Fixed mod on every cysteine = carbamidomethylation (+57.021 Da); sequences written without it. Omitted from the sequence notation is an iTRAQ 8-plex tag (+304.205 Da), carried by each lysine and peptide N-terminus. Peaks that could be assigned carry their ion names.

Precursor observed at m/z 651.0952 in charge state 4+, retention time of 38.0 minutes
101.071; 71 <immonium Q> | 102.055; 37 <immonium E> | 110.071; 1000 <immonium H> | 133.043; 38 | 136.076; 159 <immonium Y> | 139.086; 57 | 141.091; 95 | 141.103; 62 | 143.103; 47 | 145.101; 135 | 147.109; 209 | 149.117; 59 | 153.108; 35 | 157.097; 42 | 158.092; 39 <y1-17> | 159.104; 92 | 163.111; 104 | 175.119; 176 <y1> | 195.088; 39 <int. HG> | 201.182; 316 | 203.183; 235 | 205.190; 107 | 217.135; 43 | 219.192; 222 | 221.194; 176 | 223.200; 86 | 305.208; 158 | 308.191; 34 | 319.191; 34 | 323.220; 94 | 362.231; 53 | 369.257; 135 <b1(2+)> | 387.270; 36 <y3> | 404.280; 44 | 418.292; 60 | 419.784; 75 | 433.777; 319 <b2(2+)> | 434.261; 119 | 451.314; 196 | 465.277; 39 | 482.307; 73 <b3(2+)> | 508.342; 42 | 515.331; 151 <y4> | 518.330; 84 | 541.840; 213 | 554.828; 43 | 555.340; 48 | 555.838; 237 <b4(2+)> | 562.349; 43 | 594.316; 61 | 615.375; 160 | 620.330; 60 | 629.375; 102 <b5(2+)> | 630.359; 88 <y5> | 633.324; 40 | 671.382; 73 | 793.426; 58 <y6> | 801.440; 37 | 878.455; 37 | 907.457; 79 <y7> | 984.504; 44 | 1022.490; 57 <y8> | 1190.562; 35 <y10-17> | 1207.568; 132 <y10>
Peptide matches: {"KEPFFHGQDNYDQLVR": "confident"}
Modifications: only the fixed ones
Molecular formula: C104[13C]14H177N31[15N]2O33
Theoretical neutral mass: 2600.3597 Da
Precursor error: -3.1 ppm
Intensity explained: 43%
Backbone bonds with an ion: 13 of 15
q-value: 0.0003
Protein: Casein kinase II subunit alpha (CSNK2A2, A0A452FFM4)
Protein positions: 230-245
Precursor neutral mass: 2600.352 Da

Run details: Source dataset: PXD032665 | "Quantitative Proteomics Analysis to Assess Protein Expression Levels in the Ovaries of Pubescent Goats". The sample was prepared from Capra hircus. Conditions of this sample: strain: Anhui white goat; material: ovary; itraq mix: prepubertal and pubertal ovaries. Enzyme: trypsin. Instrument used: Q Exactive HF.